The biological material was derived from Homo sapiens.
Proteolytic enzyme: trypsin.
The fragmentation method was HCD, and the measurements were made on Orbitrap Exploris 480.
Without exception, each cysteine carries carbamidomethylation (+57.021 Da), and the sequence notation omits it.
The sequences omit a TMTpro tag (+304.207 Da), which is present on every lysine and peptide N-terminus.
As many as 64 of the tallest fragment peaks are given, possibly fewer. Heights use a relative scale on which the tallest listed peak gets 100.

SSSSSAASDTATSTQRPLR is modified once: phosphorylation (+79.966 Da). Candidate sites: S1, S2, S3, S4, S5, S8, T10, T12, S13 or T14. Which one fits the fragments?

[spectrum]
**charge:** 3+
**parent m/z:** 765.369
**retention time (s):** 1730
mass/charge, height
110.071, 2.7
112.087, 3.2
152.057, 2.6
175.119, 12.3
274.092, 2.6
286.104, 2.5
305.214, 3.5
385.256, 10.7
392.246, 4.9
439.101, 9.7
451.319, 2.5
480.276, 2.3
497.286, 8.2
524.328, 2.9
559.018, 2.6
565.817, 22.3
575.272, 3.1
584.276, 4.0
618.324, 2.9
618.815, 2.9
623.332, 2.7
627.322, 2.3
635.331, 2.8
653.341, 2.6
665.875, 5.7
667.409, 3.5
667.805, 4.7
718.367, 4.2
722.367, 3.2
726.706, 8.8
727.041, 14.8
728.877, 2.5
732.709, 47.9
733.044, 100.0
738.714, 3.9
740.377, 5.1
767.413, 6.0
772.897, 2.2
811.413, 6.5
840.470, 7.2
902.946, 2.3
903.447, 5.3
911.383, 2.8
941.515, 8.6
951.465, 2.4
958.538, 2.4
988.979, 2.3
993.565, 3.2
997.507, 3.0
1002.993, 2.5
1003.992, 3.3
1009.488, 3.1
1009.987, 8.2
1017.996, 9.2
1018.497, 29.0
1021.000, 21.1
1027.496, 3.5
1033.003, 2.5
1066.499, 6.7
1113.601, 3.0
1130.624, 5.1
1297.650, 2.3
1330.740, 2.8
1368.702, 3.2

The modified residue is S8: SSSSSAAS(ph)DTATSTQRPLR. A modification at S8 accounts for y10^2 at 565.817, y11^2 at 623.332 and y10 at 1130.624, whereas one at T10 does not. The ion evidence from b5 at 740.377 and b6 at 811.413 matches a modified S8 and not a modification on S5. Fits S8, not S4: b4 at 653.341, b5 at 740.377 and b6 at 811.413.

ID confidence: 0.99
Matched peaks:
  112.09 immonium R-NH3
  175.12 y1
  305.21 tag ion
  385.26 y3
  392.25 b1
  524.33 y4-NH3
  565.82 y10^2
  623.33 y11^2
  635.33 b4-H2O
  653.34 b4
  722.37 b5-H2O
  728.88 y14-H3PO4^2
  732.71 parent-H3PO4^3
  733.04 parent-H3PO4^3 isotope
  740.38 b5
  811.41 b6
  840.47 y7-NH3
  902.95 y18-H3PO4^2
  941.52 y8-NH3
  951.47 b8-H3PO4
  958.54 y8
  1066.50 b9-H3PO4
  1113.60 y10-NH3
  1130.62 y10